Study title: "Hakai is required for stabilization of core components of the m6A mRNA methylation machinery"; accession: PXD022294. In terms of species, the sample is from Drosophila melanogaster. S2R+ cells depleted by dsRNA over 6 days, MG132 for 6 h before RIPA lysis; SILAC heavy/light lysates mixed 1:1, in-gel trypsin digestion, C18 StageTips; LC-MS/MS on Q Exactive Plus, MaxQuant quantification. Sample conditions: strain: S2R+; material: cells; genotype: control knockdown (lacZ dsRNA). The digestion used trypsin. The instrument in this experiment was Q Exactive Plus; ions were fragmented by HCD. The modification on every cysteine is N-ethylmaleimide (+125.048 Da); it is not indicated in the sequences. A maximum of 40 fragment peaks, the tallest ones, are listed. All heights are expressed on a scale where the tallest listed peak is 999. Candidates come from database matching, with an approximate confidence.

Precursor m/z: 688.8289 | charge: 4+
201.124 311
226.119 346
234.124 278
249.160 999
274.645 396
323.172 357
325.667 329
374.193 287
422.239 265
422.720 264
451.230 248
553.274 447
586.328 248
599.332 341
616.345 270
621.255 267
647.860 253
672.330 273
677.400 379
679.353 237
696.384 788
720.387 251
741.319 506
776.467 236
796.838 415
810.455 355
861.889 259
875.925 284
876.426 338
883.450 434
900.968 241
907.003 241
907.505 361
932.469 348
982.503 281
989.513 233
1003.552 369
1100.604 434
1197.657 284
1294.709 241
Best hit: GLHLPMAYFLQSEACHHLEESSK
ID confidence: 0.60
Other contenders: none found
Observed mass: 2751.286 Da
Peak assignments: b_7 720.387, y_12^2 741.319, y_13-NH3^2 796.838, y_14^2 861.889, b_8 883.450